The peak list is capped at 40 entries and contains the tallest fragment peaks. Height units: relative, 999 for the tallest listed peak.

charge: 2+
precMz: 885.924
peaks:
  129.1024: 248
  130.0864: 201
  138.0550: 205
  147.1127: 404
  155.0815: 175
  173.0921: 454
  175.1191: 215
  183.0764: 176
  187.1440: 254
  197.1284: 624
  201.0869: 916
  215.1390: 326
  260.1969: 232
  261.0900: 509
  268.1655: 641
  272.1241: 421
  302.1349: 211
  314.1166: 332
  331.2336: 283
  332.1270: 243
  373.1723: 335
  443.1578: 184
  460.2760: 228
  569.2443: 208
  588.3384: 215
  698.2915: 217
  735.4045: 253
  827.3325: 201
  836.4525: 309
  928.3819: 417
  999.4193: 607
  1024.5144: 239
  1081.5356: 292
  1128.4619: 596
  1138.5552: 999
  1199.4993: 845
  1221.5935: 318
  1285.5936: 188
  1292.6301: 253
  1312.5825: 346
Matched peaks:
y1 147.1127
y2 260.1969
y3 331.2336
y4 460.2760
y5 588.3384
y6 735.4045
y7 836.4525
y9 1024.5144
y10 1081.5356
y11 1138.5552
y12 1285.5936
b2 215.1390
y1-H2O 129.1024
y1-NH3 130.0864
y12-CH4SO 1221.5935
y13-CH4SO 1292.6301
b2-H2O 197.1284
b3-H2O 268.1655
a2 187.1440
int AEA 272.1241
int TAE 302.1349
int TAEA 373.1723
Suggested sequence: LTAEAM(ox)GGGMTFQEALK
Conf.: 99%
Formula: C75H123N19O26S2 | Explained intensity: 52% | Precursor neutral mass: 1769.833 Da

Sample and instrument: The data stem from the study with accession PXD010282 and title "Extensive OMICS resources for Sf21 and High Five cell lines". Organisms in this study: Spodoptera frugiperda and Trichoplusia ni. The sample: strain: Sf21; material: cells; extract: tryptic peptides, high pH reversed-phase prefractionated; method: MaxQuant Andromeda peak list, HCD FTMS. The digesting enzyme was trypsin. Fragment peaks have been charge-reduced to 1+ wherever their charge could be determined.